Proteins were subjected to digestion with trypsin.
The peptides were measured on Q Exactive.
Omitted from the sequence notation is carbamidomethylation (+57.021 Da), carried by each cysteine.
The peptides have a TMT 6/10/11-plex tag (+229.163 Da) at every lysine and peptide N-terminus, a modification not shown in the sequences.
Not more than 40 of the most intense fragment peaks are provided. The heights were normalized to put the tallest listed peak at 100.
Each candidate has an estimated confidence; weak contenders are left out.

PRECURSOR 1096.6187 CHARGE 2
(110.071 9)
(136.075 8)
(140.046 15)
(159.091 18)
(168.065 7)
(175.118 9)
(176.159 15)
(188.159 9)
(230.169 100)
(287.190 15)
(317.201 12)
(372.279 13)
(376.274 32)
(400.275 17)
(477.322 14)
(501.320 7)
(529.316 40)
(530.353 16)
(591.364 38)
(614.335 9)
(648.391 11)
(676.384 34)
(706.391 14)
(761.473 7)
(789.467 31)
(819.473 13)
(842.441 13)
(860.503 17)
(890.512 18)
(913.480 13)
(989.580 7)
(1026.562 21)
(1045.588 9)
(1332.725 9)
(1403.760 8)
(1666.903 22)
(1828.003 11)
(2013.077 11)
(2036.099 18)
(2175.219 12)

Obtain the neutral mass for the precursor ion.
2191.223 Da. Working: subtract the proton mass 1.00728 from the m/z, then multiply by 2.

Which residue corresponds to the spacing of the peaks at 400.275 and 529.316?
The gap is 129.041, which matches glutamate (E), residue mass 129.043.

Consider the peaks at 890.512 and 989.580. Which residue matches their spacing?
Spacing 99.068 -> valine (V), residue mass 99.068.

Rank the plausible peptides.
GIEFLAGQSAVALDNTK (secure)

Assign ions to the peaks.
y1+ (376.27), y2+ (477.32), y3+ (591.36), y4+ (706.39), y5+ (819.47), y6+ (890.51), y7+ (989.58), y11+ (1332.73), y12+ (1403.76), b1+ (287.19), b2+ (400.28), b3+ (529.32), b4+ (676.38), b5+ (789.47), b6+ (860.50), b8+ (1045.59), a2+ (372.28), a3+ (501.32), a4+ (648.39), a5+ (761.47), whole tag (230.17)

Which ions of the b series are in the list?
b1, b2, b3, b4, b5, b6 and b8.